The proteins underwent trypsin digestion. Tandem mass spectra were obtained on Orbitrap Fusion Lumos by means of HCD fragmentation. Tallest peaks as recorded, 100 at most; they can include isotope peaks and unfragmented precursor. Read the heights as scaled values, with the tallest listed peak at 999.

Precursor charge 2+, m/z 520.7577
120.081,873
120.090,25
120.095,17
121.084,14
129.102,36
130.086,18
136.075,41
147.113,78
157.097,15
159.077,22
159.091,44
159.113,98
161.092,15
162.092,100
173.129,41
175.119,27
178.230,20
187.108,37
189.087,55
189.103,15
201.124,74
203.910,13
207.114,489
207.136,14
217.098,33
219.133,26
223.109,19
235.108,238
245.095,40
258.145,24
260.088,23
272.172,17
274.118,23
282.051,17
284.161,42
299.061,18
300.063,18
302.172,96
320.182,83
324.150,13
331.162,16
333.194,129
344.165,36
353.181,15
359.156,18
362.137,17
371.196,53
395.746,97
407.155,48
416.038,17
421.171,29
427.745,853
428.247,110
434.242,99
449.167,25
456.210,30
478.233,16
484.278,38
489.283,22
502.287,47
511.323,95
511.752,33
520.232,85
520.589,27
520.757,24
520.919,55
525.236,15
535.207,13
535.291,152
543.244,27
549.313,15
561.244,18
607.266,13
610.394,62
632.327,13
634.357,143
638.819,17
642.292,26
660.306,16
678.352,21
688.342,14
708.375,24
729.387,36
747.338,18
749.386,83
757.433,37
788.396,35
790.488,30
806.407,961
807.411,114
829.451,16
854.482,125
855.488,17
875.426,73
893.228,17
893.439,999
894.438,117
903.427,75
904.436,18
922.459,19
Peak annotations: 147.11 (y1) | 333.19 (y2) | 434.24 (y3) | 535.29 (y4) | 634.36 (y5) | 749.39 (y6) | 806.41 (y7) | 893.44 (y8) | 235.11 (b2) | 407.16 (b4) | 129.10 (y1-H2O) | 130.09 (y1-NH3) | 788.40 (y7-H2O) | 875.43 (y8-H2O) | 217.10 (b2-H2O) | 274.12 (b3-H2O) | 207.11 (a2) | 511.75 (p-H2O++) | 520.76 (p++) | 173.13 (internal VT-CO) | 201.12 (internal VT) | 260.09 (internal SGD) | 284.16 (internal VTT-H2O) | 302.17 (internal VTT) | 359.16 (internal SGDV) | 120.08 (imm(F)) | 159.09 (imm(W)) | 121.08 (imm(F) isotope) | 807.41 (y7 isotope) | 894.44 (y8 isotope)
Possible sequences: {"FSGDVTTWK": "99%"}
Mods: none
Molecular formula: C48H69N11O15
Cleavages seen: 8 of 8
Specificity: one end was not made by the enzyme
Order not fixed by the main ion series: none